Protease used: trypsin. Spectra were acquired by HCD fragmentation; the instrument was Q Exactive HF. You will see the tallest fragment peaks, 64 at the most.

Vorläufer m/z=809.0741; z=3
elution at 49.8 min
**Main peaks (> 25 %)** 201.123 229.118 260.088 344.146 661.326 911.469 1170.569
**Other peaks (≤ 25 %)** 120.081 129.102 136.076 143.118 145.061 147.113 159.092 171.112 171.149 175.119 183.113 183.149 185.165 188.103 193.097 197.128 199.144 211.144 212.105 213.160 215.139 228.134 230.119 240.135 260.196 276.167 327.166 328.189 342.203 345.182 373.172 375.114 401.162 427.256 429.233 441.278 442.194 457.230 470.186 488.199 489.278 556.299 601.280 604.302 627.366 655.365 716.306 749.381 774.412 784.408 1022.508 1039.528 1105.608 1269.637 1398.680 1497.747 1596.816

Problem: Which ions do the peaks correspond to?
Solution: 143.118 (int(LG-CO)) | 145.061 (b2) | 171.112 (int(LG)) | 171.149 (int(VV-CO)) | 175.119 (y1) | 183.113 (int(VT-H2O)) | 185.165 (int(LV-CO)) | 199.144 (int(VV)) | 201.123 (int(VT)) | 213.160 (int(LV)) | 229.118 (int(DI)) | 260.088 (b3) | 276.167 (y2) | 328.189 (int(DLV)) | 342.203 (int(IDI)) | 344.146 (int(DID)) | 373.172 (b4) | 427.256 (int(DLVV)) | 457.230 (int(DIDI)) | 470.186 (b5-H2O) | 488.199 (b5) | 489.278 (y4) | 601.280 (b6) | 604.302 (y5) | 661.326 (y6) | 716.306 (b7) | 749.381 (y13^2) | 774.412 (y7) | 911.469 (y8) | 1022.508 (y9-NH3) | 1039.528 (y9) | 1170.569 (y10) | 1269.637 (y11) | 1398.680 (y12) | 1497.747 (y13) | 1596.816 (y14)

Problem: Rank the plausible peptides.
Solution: SGDIDIDLVVEVMQHLGDNVTR
Probability correct: 99%

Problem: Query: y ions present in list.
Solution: y1, y2, y4, y5, y6, y7, y8, y9, y10, y11, y12, y13 and y14.

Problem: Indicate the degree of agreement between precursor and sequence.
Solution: Using the theoretical m/z of 809.0724, one obtains an error of +2.1 ppm.

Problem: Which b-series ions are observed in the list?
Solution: b2, b3, b4, b5, b6 and b7.

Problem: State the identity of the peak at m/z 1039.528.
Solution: m/z 1039.528 = y9; the last 9 residues (QHLGDNVTR), charge 1+.